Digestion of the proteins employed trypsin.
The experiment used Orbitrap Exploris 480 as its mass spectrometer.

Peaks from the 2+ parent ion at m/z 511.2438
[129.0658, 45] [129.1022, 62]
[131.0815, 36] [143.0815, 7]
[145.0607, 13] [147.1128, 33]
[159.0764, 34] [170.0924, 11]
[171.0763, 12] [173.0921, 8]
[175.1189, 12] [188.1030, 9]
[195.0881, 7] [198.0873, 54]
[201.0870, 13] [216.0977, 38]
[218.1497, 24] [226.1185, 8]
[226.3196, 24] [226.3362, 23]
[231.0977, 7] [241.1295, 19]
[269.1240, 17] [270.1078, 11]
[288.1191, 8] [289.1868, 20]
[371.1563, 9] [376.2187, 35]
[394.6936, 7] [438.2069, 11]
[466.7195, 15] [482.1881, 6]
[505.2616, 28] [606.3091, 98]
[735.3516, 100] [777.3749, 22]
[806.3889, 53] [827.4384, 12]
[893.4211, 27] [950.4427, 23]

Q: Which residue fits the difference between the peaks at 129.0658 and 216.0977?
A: That is a gap of 87.0319, so it matches serine (S) (residue mass 87.0320).

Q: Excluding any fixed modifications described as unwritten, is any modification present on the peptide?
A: No modifications to list.

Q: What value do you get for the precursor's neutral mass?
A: Result 1020.473 Da; calc: (m/z − 1.00728) × 2.

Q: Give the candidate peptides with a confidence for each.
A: {"AGSAETESAAK": "99%"}

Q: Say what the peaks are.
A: 129.07 b2, 129.10 y1-H2O, 131.08 int SA-CO, 143.08 int AA, 145.06 int GS, 147.11 y1, 159.08 int SA, 173.09 int AE-CO, 188.10 a3, 198.09 b3-H2O, 201.09 int AE, 216.10 b3, 218.15 y2, 231.10 int ET, 269.12 b4-H2O, 270.11 int SAE-H2O, 288.12 int SAE, 289.19 y3, 376.22 y4, 394.69 y8-H2O++, 438.21 y9-H2O++, 466.72 y10-H2O++, 505.26 y5, 606.31 y6, 735.35 y7, 806.39 y8, 893.42 y9, 950.44 y10

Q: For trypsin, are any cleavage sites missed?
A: None.

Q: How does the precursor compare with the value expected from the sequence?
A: By calculation the m/z is 511.2435, which means an error of +0.7 ppm.

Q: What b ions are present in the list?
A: b2 and b3.

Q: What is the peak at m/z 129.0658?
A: m/z 129.0658 is identified as b2, representing the first 2 residues (AG), charge 1+.